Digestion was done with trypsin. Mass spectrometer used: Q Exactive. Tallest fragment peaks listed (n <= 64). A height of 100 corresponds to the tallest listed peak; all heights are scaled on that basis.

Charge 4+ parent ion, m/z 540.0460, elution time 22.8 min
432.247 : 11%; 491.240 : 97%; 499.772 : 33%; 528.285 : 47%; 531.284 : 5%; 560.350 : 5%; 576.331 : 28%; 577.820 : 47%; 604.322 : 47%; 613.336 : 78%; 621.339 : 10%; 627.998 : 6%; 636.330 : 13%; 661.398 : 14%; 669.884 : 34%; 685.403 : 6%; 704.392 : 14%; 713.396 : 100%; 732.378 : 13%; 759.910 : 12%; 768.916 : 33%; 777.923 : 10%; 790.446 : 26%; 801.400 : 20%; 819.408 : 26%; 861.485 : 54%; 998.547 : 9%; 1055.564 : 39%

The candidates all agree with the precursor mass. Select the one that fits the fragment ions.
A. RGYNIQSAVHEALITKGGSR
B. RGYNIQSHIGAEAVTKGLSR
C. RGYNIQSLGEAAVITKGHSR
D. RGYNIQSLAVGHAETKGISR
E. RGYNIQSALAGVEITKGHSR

RGYNIQSLAVGHAETKGISR, option D. Matched b and y ions stand at 6 for A, 8 for B, 7 for C, 16 for D and 7 for E.

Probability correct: 0.99
Ions assigned: 491.240 b4; 499.772 y9 2+; 528.285 y10 2+; 560.350 y5; 576.331 a5; 577.820 y11 2+; 604.322 b5; 613.336 y12 2+; 661.398 y6; 669.884 y13 2+; 704.392 y14-H2O 2+; 713.396 y14 2+; 732.378 b6; 768.916 y15-NH3 2+; 790.446 y7; 801.400 b7-H2O; 819.408 b7; 861.485 y8; 998.547 y9; 1055.564 y10